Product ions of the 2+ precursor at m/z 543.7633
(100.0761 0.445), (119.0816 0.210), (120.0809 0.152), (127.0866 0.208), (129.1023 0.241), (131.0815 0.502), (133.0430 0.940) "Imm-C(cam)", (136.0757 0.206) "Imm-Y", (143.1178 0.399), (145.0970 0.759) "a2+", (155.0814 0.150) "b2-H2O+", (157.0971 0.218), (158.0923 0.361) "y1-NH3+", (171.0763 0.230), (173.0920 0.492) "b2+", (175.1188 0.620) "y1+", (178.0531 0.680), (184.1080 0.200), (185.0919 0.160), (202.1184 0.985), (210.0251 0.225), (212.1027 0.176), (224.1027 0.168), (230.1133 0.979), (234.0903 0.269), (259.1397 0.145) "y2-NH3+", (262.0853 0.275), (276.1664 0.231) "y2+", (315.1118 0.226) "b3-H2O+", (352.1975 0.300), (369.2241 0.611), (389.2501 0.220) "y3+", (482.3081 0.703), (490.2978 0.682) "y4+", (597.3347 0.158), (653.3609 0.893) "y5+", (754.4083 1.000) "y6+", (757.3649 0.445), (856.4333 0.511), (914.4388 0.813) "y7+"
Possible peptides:
1. ATC[+57.0215]TYTITR 99%
Calculated monoisotopic mass: 1085.5175 Da | Mass error: -5.1 ppm | Explained intensity: 45% | From protein: Uncharacterized protein (BOX15_Mlig007489g2, A0A267ETH5) | Order not shown by the fragments: A1-T2

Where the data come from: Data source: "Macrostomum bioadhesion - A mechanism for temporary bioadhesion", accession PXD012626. Origin (species): Macrostomum lignano. The proteins had been digested by trypsin. Spectra were recorded on Q Exactive using HCD fragmentation.